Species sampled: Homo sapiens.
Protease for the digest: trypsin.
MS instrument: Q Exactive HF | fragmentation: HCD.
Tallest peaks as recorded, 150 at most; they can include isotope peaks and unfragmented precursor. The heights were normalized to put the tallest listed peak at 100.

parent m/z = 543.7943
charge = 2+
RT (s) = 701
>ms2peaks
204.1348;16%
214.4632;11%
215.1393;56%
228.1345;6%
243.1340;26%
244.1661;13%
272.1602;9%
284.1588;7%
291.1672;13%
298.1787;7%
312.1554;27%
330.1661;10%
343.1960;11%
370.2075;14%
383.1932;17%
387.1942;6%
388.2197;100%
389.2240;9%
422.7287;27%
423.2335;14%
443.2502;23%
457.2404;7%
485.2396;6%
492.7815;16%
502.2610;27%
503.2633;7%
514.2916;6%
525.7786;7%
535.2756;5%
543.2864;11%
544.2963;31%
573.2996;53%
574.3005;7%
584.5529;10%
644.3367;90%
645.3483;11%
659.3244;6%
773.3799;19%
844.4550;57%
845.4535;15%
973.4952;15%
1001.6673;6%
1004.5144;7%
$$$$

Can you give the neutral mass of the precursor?
A neutral mass of 1085.574 Da follows from (m/z − 1.00728) × 2.

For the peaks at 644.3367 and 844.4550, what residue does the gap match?
The step is 200.1183; lysine (K) with lactylation has residue mass 200.1161 and matches it.

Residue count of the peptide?
Length: 10 residues.

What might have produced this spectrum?
1) IEK[Lactyl]AANPSGK (probable)

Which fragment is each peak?
204.1348 -> y2, 215.1393 -> a2, 243.1340 -> b2, 244.1661 -> K[Lactyl]A-CO internal, 272.1602 -> K[Lactyl]A internal, 284.1588 -> b5-H2O^2, 291.1672 -> y3, 312.1554 -> EK[Lactyl]-H2O internal, 330.1661 -> EK[Lactyl] internal, 343.1960 -> K[Lactyl]AA internal, 370.2075 -> y4-H2O, 388.2197 -> y4, 389.2240 -> y4 13C, 422.7287 -> y8^2, 423.2335 -> y8^2 13C, 443.2502 -> b3, 457.2404 -> K[Lactyl]AAN internal, 485.2396 -> y5-NH3, 502.2610 -> y5, 503.2633 -> y5 13C, 514.2916 -> b4, 535.2756 -> prec-NH3^2, 573.2996 -> y6, 574.3005 -> y6 13C, 644.3367 -> y7, 844.4550 -> y8, 845.4535 -> y8 13C, 973.4952 -> y9